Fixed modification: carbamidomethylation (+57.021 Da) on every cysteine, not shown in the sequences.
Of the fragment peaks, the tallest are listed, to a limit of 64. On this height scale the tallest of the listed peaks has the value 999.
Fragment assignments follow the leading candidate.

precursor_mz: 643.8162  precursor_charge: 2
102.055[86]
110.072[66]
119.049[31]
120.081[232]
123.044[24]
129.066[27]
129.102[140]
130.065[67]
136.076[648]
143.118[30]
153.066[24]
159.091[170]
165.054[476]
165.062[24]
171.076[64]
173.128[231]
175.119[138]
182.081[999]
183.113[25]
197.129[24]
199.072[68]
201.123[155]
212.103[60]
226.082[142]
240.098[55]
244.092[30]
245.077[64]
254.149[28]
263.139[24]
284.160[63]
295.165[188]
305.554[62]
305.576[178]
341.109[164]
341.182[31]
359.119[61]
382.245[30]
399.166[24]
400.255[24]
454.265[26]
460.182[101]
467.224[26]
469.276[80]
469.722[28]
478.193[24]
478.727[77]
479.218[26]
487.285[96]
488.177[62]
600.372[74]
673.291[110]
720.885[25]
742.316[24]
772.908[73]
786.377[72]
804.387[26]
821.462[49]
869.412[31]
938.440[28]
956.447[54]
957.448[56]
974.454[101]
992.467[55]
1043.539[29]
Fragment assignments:
182.081	y_1+ +Y
295.165	y_2+ +L
1043.539	y_9+
244.092	b_2+ +EN
359.119	b_3+ +D
804.387	b_7+
992.467	b_9+ +TS
226.082	b_2-H2O+
341.109	b_3-H2O+
488.177	b_4-H2O+
673.291	b_6-H2O+
786.377	b_7-H2O+
974.454	b_9-H2O+
102.055	a_1+
173.128	internal-SL-CO
183.113	internal-SL-H2O
201.123	internal-SL
400.255	internal-KGLT
120.081	imm(F)
136.076	imm(Y)
Best match: ENDFKGLTSLY - 0.99
Molecular formula: C58H87N13O20 | Precursor error: -0.9 ppm | Share of listed intensity explained: 54% | Bonds covered: 5 of 10 | From protein: Asporin (Aspn, Q99MQ4) | Taxon: Mus musculus | Observed mass: 1285.618 Da | Specificity: one end was not made by the enzyme | Stretches of unproven order: E1-N2, F4-L7, T8-S9

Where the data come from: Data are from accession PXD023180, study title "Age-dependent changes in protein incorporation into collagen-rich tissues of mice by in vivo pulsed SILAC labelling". Origin (species): Mus musculus. enzyme=trypsin. Fragmentation was carried out by HCD.